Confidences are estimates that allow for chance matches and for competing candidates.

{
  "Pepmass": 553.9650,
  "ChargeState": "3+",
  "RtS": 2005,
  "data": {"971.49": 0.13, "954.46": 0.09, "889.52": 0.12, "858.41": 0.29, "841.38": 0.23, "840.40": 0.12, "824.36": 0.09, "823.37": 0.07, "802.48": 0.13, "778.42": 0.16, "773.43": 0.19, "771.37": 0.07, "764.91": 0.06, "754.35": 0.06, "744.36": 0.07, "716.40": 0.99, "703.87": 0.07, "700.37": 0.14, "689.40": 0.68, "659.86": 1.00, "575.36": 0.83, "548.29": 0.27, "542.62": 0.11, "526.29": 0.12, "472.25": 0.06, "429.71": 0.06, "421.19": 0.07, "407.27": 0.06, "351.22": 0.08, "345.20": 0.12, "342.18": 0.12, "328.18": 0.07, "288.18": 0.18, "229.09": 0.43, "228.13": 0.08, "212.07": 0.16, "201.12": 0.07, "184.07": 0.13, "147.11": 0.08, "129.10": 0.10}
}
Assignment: NNISRDASINPAFLK (0.99)
Chemical formula: C72H118N22O23
Explained intensity: 86%
Cleavages seen: 9 of 14
Order not fixed by the main ion series: S4-A7, P11-A12, F13-L14
Peak labels: {"y12 2+": 659.86, "y13 2+": 716.40, "y5": 575.36, "y6": 689.40, "b2": 229.09, "b8": 858.41, "precursor-NH3 3+": 548.29, "b8-NH3": 841.38, "y14 2+": 773.43, "y5 2+": 288.18, "b2-NH3": 212.07, "y7": 802.48, "b9": 971.49, "b3": 342.18, "y8": 889.52, "b8-H2O": 840.40, "y6 2+": 345.20, "y1-H2O": 129.10, "b9-NH3": 954.46, "y1": 147.11, "internal NI": 228.13, "b7": 771.37, "b8-NH3 2+": 421.19, "internal IS": 201.12, "y3": 407.27, "b7-NH3": 754.35, "internal ISRD": 472.25, "b8 2+": 429.71, "y14-NH3 2+": 764.91}

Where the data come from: Recorded for this sample: run type: standard. Method used for fragmentation: HCD. Material: synthetic peptides.